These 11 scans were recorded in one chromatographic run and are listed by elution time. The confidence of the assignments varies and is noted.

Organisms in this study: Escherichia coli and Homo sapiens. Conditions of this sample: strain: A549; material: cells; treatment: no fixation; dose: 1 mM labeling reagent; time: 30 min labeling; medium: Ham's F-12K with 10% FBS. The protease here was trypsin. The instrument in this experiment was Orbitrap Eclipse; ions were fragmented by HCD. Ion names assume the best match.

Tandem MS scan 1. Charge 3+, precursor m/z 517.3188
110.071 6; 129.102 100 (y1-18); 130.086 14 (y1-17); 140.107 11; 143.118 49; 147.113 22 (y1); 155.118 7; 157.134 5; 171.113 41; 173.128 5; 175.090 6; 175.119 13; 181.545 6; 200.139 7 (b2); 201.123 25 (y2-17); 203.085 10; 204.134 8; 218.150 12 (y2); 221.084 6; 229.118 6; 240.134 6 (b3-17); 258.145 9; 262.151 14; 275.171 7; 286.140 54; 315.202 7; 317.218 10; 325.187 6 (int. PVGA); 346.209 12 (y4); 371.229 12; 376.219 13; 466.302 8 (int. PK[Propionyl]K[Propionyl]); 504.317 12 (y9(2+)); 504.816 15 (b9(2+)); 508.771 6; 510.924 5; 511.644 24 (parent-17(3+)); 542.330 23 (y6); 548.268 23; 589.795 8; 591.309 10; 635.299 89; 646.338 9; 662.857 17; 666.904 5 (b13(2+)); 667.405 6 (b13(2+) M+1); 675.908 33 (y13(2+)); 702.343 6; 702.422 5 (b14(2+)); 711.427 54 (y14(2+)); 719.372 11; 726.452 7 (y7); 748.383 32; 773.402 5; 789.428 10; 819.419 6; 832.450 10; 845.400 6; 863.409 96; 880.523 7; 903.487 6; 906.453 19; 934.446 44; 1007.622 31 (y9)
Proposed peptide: KAGGTKPK[Propionyl]K[Propionyl]PVGAAK
Confidence: probable
Also possible: none in contention
Modified residues: propionylation on K8 and propionylation on K9 | Molecular formula: C70H124N20O19 | Explained intensity: 37% | Backbone bonds with an ion: 8 of 14 | From protein: Histone H1.2 (H1-2, P16403) | Residues: 122-136 | Observed mass: 1548.935 Da | Stretches of unproven order: G3-K6, P7-K8, P10-V11, G12-A13

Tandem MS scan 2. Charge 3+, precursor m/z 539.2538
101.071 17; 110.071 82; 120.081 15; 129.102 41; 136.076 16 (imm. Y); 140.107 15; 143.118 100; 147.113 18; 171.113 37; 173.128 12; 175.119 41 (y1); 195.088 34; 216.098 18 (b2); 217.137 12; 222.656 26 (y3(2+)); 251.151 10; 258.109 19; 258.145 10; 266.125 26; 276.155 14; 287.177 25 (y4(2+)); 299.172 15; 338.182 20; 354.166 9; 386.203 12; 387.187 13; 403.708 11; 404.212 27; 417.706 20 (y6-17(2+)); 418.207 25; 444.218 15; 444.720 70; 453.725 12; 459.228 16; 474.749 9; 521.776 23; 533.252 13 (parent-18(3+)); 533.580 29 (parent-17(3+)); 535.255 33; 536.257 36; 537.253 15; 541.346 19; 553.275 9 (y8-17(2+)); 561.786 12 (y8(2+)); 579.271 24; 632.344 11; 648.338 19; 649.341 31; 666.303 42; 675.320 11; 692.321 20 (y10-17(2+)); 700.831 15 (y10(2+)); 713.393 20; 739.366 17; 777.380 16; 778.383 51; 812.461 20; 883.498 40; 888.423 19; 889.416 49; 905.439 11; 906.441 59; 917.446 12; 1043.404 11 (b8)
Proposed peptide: TNYN[Deamidated]DRYDEIRR
Confidence: uncertain
Also possible: none in contention
Observed mass: 1614.740 Da

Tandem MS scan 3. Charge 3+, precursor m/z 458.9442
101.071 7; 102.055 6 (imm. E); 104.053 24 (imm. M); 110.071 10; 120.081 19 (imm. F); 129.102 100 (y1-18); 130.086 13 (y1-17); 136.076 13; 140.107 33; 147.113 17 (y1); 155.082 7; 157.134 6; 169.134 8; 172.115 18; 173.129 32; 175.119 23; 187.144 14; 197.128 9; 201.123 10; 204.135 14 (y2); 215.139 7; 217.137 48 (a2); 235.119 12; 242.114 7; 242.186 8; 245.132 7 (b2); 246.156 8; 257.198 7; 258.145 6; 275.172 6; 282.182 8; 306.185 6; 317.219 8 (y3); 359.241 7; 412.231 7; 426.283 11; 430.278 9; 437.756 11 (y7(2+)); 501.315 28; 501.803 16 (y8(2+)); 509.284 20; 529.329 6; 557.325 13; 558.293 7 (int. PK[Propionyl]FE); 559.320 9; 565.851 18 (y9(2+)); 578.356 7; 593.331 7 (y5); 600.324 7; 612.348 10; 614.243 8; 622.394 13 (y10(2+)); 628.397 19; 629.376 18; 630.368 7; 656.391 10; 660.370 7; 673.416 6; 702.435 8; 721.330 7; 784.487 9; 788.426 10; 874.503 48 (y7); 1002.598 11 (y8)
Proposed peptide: MLKKPK[Propionyl]FELGK
Confidence: probable
Also possible: none in contention
Modified residues: propionylation on K6 | Molecular formula: C65H111N15O15S | Explained intensity: 43% | Backbone bonds with an ion: 8 of 10 | From protein: Small ribosomal subunit protein eS1 (RPS3A, P61247) | Residues: 217-227 | Observed mass: 1373.811 Da | Stretches of unproven order: P5-K6, F7-E8

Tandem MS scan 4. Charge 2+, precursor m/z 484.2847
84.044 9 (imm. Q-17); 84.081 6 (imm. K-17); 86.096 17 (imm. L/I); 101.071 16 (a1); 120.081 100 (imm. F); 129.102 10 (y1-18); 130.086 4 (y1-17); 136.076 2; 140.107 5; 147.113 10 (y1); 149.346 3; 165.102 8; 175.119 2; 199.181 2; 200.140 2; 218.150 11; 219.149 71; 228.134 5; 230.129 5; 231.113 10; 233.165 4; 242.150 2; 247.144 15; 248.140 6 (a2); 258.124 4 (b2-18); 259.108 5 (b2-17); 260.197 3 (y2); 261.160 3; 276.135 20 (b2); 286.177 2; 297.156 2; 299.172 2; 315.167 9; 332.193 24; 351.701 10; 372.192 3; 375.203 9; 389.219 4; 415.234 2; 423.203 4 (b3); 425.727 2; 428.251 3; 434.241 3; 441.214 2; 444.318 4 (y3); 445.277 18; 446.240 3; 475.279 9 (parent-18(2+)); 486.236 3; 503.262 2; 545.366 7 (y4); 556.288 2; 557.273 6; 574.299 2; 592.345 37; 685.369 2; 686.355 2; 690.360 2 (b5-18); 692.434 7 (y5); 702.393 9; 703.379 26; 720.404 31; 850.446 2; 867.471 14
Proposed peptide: QFFTK[Propionyl]IK
Confidence: favoured
Also possible: none in contention
Observed mass: 966.555 Da

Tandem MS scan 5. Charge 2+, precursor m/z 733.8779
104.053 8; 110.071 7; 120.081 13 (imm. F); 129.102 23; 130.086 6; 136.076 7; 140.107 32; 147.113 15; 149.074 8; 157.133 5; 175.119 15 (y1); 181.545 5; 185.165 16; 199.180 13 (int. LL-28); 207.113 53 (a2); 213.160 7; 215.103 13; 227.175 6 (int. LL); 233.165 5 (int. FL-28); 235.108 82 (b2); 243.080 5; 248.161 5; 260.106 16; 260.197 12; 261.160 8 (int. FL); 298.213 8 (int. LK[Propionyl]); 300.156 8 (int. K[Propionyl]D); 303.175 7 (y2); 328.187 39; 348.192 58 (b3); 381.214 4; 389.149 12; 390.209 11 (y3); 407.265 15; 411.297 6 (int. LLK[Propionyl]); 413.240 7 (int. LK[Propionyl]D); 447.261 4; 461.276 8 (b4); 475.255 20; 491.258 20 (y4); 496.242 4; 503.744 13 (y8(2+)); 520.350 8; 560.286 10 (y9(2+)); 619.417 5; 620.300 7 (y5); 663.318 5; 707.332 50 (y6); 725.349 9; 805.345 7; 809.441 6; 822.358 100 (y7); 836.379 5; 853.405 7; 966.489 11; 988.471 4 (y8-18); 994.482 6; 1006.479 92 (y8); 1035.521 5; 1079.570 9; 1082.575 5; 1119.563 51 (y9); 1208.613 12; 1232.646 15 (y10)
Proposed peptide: SFLLK[Propionyl]DSETSQR
Confidence: probable
Also possible: none in contention
Modified residues: propionylation on K5 | Molecular formula: C63H103N17O23 | Explained intensity: 63% | Backbone bonds with an ion: 10 of 11 | From protein: Serine hydroxymethyltransferase, mitochondrial (SHMT2, P34897) | Residues: 470-481 | Observed mass: 1465.741 Da | Stretches of unproven order: S1-F2

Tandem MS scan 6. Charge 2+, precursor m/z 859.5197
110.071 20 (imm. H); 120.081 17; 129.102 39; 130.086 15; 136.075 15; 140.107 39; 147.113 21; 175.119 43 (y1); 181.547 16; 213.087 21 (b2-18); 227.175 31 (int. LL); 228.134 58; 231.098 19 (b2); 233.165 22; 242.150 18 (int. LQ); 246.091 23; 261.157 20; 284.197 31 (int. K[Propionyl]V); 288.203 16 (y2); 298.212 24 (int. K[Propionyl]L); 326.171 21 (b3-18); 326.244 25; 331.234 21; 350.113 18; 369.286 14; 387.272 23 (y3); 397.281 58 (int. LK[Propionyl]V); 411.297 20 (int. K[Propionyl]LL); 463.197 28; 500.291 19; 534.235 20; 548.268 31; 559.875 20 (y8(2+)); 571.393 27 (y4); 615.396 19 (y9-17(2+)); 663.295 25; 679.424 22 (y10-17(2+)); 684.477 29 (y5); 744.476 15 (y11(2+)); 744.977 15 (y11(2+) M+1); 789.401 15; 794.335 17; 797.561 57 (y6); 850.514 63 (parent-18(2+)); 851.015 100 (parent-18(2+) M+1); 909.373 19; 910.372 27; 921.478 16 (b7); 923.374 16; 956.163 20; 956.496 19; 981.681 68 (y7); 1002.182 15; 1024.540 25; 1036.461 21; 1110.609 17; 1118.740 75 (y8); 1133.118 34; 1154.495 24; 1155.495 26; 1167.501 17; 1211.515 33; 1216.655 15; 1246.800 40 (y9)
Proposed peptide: ETLQQHK[Propionyl]LLK[Propionyl]VIR
Confidence: probable
Also possible: none in contention
Modified residues: propionylation on K7 and propionylation on K10 | Molecular formula: C78H136N22O21 | Explained intensity: 52% | Backbone bonds with an ion: 10 of 12 | Observed mass: 1717.025 Da | Stretches of unproven order: E1-T2, L3-Q4

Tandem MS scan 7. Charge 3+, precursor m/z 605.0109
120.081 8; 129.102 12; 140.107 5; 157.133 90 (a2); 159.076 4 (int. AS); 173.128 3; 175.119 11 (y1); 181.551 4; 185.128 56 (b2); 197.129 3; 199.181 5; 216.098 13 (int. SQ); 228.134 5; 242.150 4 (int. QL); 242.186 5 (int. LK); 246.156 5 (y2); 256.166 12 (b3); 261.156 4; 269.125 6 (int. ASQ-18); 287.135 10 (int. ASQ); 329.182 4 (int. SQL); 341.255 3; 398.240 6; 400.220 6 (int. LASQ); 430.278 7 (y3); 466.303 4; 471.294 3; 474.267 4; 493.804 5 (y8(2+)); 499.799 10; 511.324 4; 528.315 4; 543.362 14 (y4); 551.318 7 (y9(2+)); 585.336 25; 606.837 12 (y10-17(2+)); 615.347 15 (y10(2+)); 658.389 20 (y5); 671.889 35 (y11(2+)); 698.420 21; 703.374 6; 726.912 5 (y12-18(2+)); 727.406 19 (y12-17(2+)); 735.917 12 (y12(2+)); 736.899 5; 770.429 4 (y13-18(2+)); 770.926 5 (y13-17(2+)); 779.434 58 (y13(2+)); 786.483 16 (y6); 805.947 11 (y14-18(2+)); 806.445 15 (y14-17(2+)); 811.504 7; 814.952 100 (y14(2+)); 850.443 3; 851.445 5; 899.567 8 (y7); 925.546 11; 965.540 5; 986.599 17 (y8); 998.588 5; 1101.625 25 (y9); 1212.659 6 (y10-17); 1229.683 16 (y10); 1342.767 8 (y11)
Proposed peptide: ALASQLQDSLKDLK[Propionyl]AR
Confidence: probable
Also possible: none in contention
Modified residues: propionylation on K14 | Molecular formula: C78H137N23O26 | Explained intensity: 79% | Backbone bonds with an ion: 14 of 15 | From protein: Vinculin (VCL, P18206) | Residues: 571-586 | Observed mass: 1812.011 Da | Stretches of unproven order: A1-L2

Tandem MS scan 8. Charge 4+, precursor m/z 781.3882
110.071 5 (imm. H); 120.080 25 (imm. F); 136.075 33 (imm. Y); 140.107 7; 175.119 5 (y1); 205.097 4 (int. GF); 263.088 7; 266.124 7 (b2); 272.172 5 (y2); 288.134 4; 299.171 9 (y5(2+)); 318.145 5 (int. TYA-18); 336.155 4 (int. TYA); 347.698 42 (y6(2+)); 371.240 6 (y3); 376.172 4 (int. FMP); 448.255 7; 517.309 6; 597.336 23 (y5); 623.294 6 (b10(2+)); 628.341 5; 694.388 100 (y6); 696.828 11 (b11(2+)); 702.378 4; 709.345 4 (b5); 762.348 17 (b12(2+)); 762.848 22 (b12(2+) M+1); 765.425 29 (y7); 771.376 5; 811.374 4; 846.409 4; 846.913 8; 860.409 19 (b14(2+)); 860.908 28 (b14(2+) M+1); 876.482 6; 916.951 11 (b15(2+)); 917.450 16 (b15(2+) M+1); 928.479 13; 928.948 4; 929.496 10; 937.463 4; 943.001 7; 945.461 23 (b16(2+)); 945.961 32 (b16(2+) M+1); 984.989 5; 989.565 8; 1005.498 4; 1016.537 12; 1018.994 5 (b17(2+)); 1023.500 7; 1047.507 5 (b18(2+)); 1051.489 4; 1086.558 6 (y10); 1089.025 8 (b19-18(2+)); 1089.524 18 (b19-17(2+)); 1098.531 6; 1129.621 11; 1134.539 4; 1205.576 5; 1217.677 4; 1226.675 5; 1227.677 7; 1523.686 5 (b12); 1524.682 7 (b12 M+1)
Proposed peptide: HQC[Carbamidomethyl]VK[Propionyl]LNDGHFMPVLGFGTYAPPEVPR
Confidence: probable
Also possible: none in contention
Modified residues: carbamidomethylation on C3 and propionylation on K5 | Molecular formula: C142H212N38O38S2 | Explained intensity: 75% | Backbone bonds with an ion: 16 of 26 | From protein: Aldo-keto reductase family 1 member C3 (AKR1C3, P42330) | Residues: 5-31 | Observed mass: 3121.524 Da | Stretches of unproven order: H1-Q2, C3-K5, L6-H10, P13-V14, T19-Y20, P23-E24

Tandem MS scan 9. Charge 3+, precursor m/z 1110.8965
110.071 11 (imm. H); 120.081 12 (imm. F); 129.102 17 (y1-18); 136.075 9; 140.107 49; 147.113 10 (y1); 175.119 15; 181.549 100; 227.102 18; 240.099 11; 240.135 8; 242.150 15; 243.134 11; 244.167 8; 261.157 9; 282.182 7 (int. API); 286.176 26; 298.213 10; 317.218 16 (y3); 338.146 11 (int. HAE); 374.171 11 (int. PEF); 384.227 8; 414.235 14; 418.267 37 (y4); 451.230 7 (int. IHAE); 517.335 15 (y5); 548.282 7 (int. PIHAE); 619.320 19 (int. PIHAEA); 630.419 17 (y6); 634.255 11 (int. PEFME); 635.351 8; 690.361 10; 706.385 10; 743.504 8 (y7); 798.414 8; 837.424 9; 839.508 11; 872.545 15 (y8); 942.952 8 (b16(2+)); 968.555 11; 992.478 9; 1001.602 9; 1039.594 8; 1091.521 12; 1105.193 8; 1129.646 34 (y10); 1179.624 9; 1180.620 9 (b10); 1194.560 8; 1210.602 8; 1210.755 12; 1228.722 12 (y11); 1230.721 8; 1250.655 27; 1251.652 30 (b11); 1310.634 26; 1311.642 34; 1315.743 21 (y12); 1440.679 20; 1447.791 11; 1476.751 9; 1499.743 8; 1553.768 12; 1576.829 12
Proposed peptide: TK[Carbamidomethyl]QFAPIHAEAPEFMEMSVEQEILVTGIK
Confidence: outside chance
Also possible: TKQFAPIH[Carbamidomethyl]AEAPEFMEMSVEQEILVTGIK (outside chance)
Observed mass: 3329.668 Da

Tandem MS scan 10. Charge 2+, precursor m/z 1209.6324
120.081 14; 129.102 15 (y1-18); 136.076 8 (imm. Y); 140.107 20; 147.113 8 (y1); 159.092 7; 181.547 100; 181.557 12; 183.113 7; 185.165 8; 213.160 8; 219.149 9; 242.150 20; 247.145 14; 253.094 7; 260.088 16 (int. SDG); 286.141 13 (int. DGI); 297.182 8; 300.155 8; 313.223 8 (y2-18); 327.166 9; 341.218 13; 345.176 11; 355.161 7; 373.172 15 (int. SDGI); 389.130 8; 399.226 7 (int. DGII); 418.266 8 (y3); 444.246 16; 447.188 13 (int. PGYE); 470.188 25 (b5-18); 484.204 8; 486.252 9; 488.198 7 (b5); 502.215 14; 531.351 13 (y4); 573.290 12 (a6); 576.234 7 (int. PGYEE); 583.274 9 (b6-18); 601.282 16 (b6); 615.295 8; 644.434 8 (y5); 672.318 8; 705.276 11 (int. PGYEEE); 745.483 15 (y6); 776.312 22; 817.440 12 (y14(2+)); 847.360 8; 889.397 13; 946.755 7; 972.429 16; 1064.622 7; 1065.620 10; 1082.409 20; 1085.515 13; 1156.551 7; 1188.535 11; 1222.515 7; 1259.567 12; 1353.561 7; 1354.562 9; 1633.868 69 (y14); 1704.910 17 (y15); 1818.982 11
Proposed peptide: EVSDGIIAPGYEEEALTILSK[Propionyl]K
Confidence: uncertain
Also possible: none in contention
Observed mass: 2417.250 Da

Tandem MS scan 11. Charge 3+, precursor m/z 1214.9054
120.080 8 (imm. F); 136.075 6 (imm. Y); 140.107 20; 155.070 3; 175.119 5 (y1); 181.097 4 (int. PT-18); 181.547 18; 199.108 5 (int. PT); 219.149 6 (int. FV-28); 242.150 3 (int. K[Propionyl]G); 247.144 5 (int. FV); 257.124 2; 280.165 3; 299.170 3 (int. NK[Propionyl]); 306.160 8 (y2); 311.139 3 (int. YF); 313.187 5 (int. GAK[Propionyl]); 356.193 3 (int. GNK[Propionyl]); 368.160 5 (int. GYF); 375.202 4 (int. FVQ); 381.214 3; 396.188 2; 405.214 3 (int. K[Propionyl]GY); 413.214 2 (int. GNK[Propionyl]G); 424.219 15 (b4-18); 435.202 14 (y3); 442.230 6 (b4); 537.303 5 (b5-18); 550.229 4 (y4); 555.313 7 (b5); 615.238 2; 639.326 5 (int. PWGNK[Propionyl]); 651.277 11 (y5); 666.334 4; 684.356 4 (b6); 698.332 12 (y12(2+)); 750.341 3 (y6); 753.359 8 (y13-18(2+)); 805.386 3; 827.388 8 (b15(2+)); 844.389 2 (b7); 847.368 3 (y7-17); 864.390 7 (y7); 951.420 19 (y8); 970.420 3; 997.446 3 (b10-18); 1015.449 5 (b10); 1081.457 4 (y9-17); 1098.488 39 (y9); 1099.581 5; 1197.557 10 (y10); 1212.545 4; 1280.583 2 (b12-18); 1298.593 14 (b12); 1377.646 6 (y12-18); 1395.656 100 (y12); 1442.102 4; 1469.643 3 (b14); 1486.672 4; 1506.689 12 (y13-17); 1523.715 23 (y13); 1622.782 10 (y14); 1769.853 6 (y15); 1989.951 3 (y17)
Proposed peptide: EGAK[Propionyl]LEC[Carbamidomethyl]GGGPWGNK[Propionyl]GYFVQPTVFSNVTDEMR
Confidence: probable
Also possible: none in contention
Modified residues: propionylation on K4, carbamidomethylation on C7 and propionylation on K15 | Molecular formula: C161H240N42O51S2 | Explained intensity: 85% | Backbone bonds with an ion: 22 of 31 | From protein: Aldehyde dehydrogenase 1A1 (ALDH1A1, P00352) | Residues: 364-395 | Observed mass: 3641.694 Da | Stretches of unproven order: E1-K4, P11-W12, G13-N14, G16-Y17, P21-T22